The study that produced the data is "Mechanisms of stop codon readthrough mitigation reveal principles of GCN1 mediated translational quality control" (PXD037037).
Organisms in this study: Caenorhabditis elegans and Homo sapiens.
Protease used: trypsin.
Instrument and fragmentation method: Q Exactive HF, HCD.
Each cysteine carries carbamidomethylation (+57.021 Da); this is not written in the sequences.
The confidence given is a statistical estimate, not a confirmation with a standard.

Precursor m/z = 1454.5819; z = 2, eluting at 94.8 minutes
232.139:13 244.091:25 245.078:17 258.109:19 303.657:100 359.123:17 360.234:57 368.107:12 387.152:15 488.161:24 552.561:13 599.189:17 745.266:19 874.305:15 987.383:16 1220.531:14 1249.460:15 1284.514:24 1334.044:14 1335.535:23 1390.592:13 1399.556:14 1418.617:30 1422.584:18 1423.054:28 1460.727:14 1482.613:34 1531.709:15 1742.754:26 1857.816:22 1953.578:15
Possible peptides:
1. DQDEQEELDFLFDEEM[Oxidation]EQM[Oxidation]DGRK, probability 90%
Mods: oxidation on M16 and oxidation on M19; Mass error: -7.1 ppm; Intensity explained: 49%; Cleavages seen: 9 of 22; Protein's organism: Homo sapiens; Precursor neutral mass: 2907.149 Da; Order not shown by the fragments: D1-Q2, Q5-E6, D9-F12, E14-D20, G21-K23
Assignments: 244.091 [b2] | 359.123 [b3] | 360.234 [y3] | 387.152 [internal EQE] | 488.161 [b4] | 599.189 [b5-NH3] | 745.266 [b6] | 874.305 [b7] | 987.383 [b8] | 1284.514 [y10] | 1335.535 [y11-CH4SO] | 1399.556 [y11] | 1422.584 [prec-CH4SO++] | 1482.613 [y12-CH4SO] | 1742.754 [y14-CH4SO]